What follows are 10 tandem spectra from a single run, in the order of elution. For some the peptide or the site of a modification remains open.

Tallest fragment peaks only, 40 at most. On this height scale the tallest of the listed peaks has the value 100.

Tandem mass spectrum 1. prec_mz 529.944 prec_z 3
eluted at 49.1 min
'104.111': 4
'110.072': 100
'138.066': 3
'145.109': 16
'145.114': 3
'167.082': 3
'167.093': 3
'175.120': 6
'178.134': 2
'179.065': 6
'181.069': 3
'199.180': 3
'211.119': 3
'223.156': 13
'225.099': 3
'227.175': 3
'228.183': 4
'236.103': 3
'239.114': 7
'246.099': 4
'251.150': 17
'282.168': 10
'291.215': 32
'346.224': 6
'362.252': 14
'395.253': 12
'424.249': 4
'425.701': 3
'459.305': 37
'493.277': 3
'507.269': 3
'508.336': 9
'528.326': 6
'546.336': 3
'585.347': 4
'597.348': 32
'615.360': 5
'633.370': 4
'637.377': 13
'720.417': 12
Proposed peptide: [iTRAQ4plex]-HLLETHSS[Phospho]PAK[iTRAQ4plex] (45%) / [iTRAQ4plex]-HLLETHS[Phospho]SPAK[iTRAQ4plex] (30%) / [iTRAQ4plex]-HLLET[Phospho]HSSPAK[iTRAQ4plex] (25%)
Species: Mus musculus
Annotated peaks, taking the likeliest candidate: 110.07 immonium H | 145.11 whole tag | 199.18 LL-CO internal | 211.12 TH-CO internal | 225.10 HS internal | 227.18 LL internal | 239.11 TH internal | 282.17 b1 | 291.22 y1 | 362.25 y2 | 395.25 b2 | 425.70 y6^2 | 459.31 y3 | 508.34 b3 | 528.33 y4-H3PO4 | 615.36 y5-H3PO4 | 637.38 b4 | 720.42 b5-H2O

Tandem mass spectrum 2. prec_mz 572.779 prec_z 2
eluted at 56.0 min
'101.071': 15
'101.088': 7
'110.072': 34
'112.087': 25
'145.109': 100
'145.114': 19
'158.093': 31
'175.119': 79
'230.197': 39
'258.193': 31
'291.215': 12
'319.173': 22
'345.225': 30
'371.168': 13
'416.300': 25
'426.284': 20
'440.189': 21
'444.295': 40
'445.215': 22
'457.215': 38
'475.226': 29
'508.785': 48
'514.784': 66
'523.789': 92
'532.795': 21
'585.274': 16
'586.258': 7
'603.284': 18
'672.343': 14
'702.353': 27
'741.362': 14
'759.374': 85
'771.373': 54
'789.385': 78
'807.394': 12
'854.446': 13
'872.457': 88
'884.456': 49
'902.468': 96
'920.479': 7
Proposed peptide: [iTRAQ4plex]-LSVQSS[Phospho]GSR (55%) / [iTRAQ4plex]-LSVQS[Phospho]SGSR (30%) / [iTRAQ4plex]-LSVQSSGS[Phospho]R (15%)
Species: Mus musculus
Annotated peaks, taking the likeliest candidate: 101.07 immonium Q | 112.09 immonium R-NH3 | 145.11 whole tag | 158.09 y1-NH3 | 175.12 y1 | 230.20 a1 | 258.19 b1 | 319.17 y3 | 345.23 b2 | 416.30 a3 | 426.28 b3-H2O | 444.30 b3 | 475.23 y5-H3PO4 | 523.79 precursor-H3PO4^2 | 603.28 y6-H3PO4 | 702.35 y7-H3PO4 | 789.39 y8-H3PO4 | 872.46 b8-H3PO4

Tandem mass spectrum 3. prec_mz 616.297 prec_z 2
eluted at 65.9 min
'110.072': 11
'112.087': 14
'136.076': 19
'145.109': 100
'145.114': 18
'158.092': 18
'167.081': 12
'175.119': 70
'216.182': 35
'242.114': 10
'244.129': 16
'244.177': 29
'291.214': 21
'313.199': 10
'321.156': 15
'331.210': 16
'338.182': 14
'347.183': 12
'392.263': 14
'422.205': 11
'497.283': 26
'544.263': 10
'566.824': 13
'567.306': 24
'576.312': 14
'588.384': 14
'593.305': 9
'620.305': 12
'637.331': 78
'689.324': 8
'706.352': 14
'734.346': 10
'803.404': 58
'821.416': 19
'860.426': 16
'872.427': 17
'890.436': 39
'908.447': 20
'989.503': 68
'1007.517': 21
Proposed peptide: [iTRAQ4plex]-VSPS[Phospho]PTTYR (98%)
Formula: C48[13C]3H83N13[15N]O19P | Species: Mus musculus
Annotated peaks: 112.09 immonium R-NH3 | 136.08 immonium Y | 145.11 whole tag | 158.09 y1-NH3 | 175.12 y1 | 216.18 a1 | 244.18 b1 | 313.20 b2-H2O | 321.16 y2-NH3 | 331.21 b2 | 338.18 y2 | 422.21 y3-NH3 | 497.28 b4-H3PO4 | 567.31 precursor-H3PO4^2 | 620.31 y5-NH3 | 637.33 y5 | 706.35 y6-H3PO4 | 803.40 y7-H3PO4 | 890.44 y8-H3PO4

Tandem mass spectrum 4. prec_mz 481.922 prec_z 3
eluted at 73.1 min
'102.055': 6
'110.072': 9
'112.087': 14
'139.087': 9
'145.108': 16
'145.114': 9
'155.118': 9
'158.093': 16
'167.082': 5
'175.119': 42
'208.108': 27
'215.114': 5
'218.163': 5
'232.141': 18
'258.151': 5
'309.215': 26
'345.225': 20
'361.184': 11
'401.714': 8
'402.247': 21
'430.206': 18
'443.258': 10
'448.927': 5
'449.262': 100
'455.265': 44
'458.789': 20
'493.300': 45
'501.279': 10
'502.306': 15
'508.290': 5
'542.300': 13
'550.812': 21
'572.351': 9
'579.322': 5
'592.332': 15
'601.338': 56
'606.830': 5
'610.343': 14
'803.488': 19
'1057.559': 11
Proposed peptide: [iTRAQ4plex]-TDS[Phospho]IGEK[iTRAQ4plex]LGR (98%)
Formula: C52[13C]6H103N16[15N]2O22P | Species: Mus musculus
Annotated peaks: 102.06 immonium E | 112.09 immonium R-NH3 | 145.11 whole tag | 158.09 y1-NH3 | 175.12 y1 | 215.11 y2-NH3 | 218.16 a1 | 232.14 y2 | 309.22 y4^2 | 345.23 y3 | 361.18 b2 | 402.25 y6^2 | 430.21 b3-H3PO4 | 449.26 precursor-H3PO4^3 | 458.79 y7^2 | 493.30 y8-H3PO4^2 | 501.28 b7-H3PO4^2 | 550.81 y9-H3PO4^2 | 572.35 IGEK[iTRAQ4plex] internal | 803.49 y6

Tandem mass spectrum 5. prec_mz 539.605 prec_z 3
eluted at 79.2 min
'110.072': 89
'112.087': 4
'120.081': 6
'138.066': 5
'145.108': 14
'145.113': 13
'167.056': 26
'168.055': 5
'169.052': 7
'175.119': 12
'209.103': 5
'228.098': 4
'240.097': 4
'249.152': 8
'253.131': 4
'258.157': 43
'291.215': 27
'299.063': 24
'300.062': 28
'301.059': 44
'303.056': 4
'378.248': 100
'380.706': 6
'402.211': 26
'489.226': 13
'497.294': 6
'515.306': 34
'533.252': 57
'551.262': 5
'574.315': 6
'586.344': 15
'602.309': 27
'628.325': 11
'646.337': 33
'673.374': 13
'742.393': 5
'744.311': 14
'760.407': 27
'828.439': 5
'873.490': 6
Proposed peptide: [iTRAQ4plex]-STS[Phospho]MLISSAHSK[iTRAQ4plex] (55%) / [iTRAQ4plex]-ST[Phospho]SMLISSAHSK[iTRAQ4plex] (25%) / [iTRAQ4plex]-S[Phospho]TSMLISSAHSK[iTRAQ4plex] (20%)
Species: Mus musculus
Annotated peaks, taking the likeliest candidate: 110.07 immonium H | 145.11 whole tag | 209.10 AH internal | 249.15 y3-H2O^2 | 258.16 y3^2 | 291.22 y1 | 378.25 y2 | 380.71 y6^2 | 402.21 b3-H3PO4 | 497.29 y3-H2O | 515.31 y3 | 533.25 b4-H3PO4 | 586.34 y4 | 646.34 b5-H3PO4 | 673.37 y5 | 742.39 y6-H2O | 744.31 b5 | 760.41 y6 | 873.49 y7

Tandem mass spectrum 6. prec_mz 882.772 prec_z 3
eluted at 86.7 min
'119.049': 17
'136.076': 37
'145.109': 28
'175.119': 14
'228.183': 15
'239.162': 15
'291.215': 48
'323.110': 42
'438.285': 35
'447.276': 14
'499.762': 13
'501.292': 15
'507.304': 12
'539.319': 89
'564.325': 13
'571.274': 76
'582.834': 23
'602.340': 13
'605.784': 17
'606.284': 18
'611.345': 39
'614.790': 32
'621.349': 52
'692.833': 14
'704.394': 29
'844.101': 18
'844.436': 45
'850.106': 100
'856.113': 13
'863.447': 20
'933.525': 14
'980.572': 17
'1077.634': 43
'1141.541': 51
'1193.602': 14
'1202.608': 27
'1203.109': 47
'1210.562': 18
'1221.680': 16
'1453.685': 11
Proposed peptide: [iTRAQ4plex]-RAETFGGYDSVGSPSK[iTRAQ4plex]GGS[Phospho]FK[iTRAQ4plex] (99%)
Formula: C105[13C]9H177N29[15N]3O38P | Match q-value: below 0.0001 | Species: Mus musculus
Annotated peaks: 136.08 immonium Y | 145.11 whole tag | 291.22 y1 | 438.29 y2 | 447.28 y6-H3PO4^2 | 501.29 b3 | 507.30 y3-H3PO4 | 539.32 y8-H3PO4^2 | 564.33 y4-H3PO4 | 571.27 b9^2 | 582.83 y9-H3PO4^2 | 602.34 b4 | 605.78 b10-H2O^2 | 606.28 b10-NH3^2 | 611.35 y10-H3PO4^2 | 614.79 b10^2 | 621.35 y5-H3PO4 | 692.83 b12^2 | 704.39 y12-H3PO4^2 | 850.11 precursor-H3PO4^3 | 863.45 b7 | 980.57 y7-H3PO4 | 1077.63 y8-H3PO4 | 1141.54 b9 | 1210.56 b10-H2O | 1221.68 y10-H3PO4 | 1453.69 b13-H2O

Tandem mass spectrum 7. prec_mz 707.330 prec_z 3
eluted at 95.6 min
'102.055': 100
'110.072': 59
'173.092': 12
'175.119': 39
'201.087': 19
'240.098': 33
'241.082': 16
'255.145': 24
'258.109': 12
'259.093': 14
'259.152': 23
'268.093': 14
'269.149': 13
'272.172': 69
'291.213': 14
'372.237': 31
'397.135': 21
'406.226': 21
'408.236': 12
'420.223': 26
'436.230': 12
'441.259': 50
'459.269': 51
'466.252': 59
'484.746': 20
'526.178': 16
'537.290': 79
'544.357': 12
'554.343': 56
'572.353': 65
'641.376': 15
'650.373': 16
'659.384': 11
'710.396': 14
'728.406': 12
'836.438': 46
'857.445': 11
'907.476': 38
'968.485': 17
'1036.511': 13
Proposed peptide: [iTRAQ4plex]-NISLSS[Phospho]EEEAEGLAGHPR (90%) / [iTRAQ4plex]-NISLS[Phospho]SEEEAEGLAGHPR (5%)
Formula: C82[13C]3H139N25[15N]O35P | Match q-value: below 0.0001 | Species: Mus musculus
Annotated peaks, taking the likeliest candidate: 102.06 immonium E | 110.07 immonium H | 173.09 EA-CO internal | 175.12 y1 | 201.09 EA internal | 240.10 AEG-H2O internal | 241.08 EE-H2O internal | 255.15 y2-NH3 | 258.11 AEG internal | 259.09 EE internal | 259.15 b1 | 269.15 y5^2 | 272.17 y2 | 372.24 b2 | 441.26 b3-H2O | 459.27 b3 | 466.25 y4 | 537.29 y5 | 544.36 a4 | 554.34 b4-H2O | 572.35 b4 | 641.38 b5-H2O | 650.37 y6 | 659.38 b5 | 728.41 b6-H3PO4 | 836.44 y8 | 857.45 b7-H3PO4 | 907.48 y9 | 1036.51 y10

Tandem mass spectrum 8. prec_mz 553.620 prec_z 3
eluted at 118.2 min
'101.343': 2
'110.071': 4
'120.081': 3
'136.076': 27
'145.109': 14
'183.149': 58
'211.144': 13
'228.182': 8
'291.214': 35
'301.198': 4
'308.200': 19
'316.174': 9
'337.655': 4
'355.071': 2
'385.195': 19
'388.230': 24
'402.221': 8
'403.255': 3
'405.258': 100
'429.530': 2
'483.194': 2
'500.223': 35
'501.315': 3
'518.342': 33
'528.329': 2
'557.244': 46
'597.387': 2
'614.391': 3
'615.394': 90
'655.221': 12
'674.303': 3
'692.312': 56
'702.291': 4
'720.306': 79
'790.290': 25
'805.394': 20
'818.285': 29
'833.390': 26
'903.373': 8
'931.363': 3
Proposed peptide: [iTRAQ4plex]-GNS[Phospho]DGYIIPINK[iTRAQ4plex] (99%)
Formula: C65[13C]6H116N17[15N]2O24P | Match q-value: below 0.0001 | Species: Mus musculus
Annotated peaks: 136.08 immonium Y | 145.11 whole tag | 183.15 IP-CO internal | 211.14 IP internal | 291.21 y1 | 308.20 y4^2 | 316.17 b2 | 385.20 b3-H3PO4 | 388.23 y2-NH3 | 405.26 y2 | 500.22 b4-H3PO4 | 501.32 y3-NH3 | 518.34 y3 | 557.24 b5-H3PO4 | 597.39 y4-H2O | 615.39 y4 | 655.22 b5 | 720.31 b6-H3PO4 | 790.29 a6 | 818.29 b6 | 833.39 b7-H3PO4 | 903.37 a7 | 931.36 b7

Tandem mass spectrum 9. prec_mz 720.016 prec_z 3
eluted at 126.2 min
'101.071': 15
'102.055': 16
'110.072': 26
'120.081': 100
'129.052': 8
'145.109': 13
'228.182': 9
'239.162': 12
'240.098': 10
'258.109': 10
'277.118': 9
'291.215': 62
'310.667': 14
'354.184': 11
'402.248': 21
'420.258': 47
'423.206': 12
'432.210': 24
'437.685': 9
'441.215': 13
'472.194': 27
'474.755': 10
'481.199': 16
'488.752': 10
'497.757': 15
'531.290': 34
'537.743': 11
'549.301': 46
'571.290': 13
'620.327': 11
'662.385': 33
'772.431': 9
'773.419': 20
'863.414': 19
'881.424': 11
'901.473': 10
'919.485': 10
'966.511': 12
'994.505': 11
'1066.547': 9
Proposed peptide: [iTRAQ4plex]-SRYS[Phospho]SSSLFEQLEEK[iTRAQ4plex] (65%) / [iTRAQ4plex]-S[Phospho]RYSSSSLFEQLEEK[iTRAQ4plex] (30%)
Species: Mus musculus
Annotated peaks, taking the likeliest candidate: 101.07 immonium Q | 102.06 immonium E | 120.08 immonium F | 145.11 whole tag | 240.10 EQ-H2O internal | 258.11 EQ internal | 277.12 FE internal | 291.22 y1 | 310.67 b4-H3PO4^2 | 354.18 b5-H3PO4^2 | 402.25 y2-H2O | 420.26 y2 | 437.69 b6-H2O^2 | 441.22 b7-H3PO4^2 | 481.20 b7-H2O^2 | 497.76 b8-H3PO4^2 | 531.29 y3-H2O | 537.74 b8-H2O^2 | 549.30 y3 | 571.29 b9-H3PO4^2 | 620.33 b4-H3PO4 | 662.39 y4 | 772.43 y5-H2O | 773.42 y5-NH3 | 881.42 b7-H3PO4 | 901.47 y6-H2O | 919.49 y6 | 994.51 b8-H3PO4 | 1066.55 y7

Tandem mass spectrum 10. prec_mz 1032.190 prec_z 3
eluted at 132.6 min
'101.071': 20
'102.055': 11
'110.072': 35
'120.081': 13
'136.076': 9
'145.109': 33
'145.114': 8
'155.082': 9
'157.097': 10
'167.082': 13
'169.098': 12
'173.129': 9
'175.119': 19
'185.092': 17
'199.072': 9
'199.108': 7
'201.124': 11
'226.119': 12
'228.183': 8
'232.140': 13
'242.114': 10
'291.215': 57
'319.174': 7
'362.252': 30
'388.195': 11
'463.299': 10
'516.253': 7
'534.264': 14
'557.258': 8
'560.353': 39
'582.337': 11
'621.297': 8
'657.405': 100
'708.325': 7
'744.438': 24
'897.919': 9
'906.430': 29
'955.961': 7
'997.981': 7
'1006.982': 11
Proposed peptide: [iTRAQ4plex]-SSSQSSS[Phospho]LSSFRSLEDVTLQSPPTAK[iTRAQ4plex] (45%) / [iTRAQ4plex]-SSSQSSSLS[Phospho]SFRSLEDVTLQSPPTAK[iTRAQ4plex] (15%) / [iTRAQ4plex]-SSSQSSSLSS[Phospho]FRSLEDVTLQSPPTAK[iTRAQ4plex] (10%) / [iTRAQ4plex]-SSSQSSSLSSFRS[Phospho]LEDVTLQSPPTAK[iTRAQ4plex] (10%) / other (20%)
Annotated peaks, taking the likeliest candidate: 101.07 immonium Q | 102.06 immonium E | 120.08 immonium F | 145.11 whole tag | 157.10 SP-CO internal | 167.08 SP-H2O internal | 173.13 LS-CO internal | 185.09 SP internal | 199.11 PT internal | 201.12 LS internal | 232.14 b1 | 291.22 y1 | 319.17 b2 | 362.25 y2 | 388.20 b3-H2O | 463.30 y3 | 516.25 b4-H2O | 534.26 b4 | 560.35 y4 | 621.30 b5 | 657.41 y5 | 708.33 b6 | 744.44 y6 | 906.43 b16-H3PO4^2 | 955.96 b17-H3PO4^2

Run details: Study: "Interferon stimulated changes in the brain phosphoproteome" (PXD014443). The sample analysed here came from Mus musculus. Conditions of this sample: material: primary astrocytes; extract: singly phosphorylated peptides; fraction: 2. The peptides result from digestion with trypsin. Instrument: Q Exactive.